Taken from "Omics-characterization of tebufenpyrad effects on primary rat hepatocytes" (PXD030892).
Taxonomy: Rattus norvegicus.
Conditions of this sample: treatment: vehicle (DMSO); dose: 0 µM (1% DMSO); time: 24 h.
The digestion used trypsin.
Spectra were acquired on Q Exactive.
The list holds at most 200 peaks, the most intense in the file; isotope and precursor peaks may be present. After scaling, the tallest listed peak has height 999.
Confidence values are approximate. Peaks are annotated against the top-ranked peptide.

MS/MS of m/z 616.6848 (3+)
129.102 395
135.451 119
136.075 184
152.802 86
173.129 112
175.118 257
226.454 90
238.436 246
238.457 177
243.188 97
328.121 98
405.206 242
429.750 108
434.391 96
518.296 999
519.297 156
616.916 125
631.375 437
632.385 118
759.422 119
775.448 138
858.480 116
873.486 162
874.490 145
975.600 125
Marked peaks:
| m/z | ion |
|---|---|
| 175.118 | y1 +R |
| 405.206 | y3 +TE |
| 518.296 | y4 +L |
| 631.375 | y5 +L |
| 759.422 | y6 +Q |
| 873.486 | y7 +N |
| 775.448 | b6 |
| 858.480 | b7-18 |
| 429.750 | b7-18^2 |
| 136.075 | imm(Y) |
| 519.297 | y4 M+1 |
| 632.385 | y5 M+1 |
| 874.490 | y7 M+1 |
Best match: KLWAYLTVNQLLTER
Assignment confidence: secure, 99%
Modified residues: none | Formula: C86H138N22O23 | Theoretical neutral mass: 1847.0305 Da | Mass error: +1.1 ppm | Intensity explained: 64% | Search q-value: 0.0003 | Neutral mass: 1847.033 Da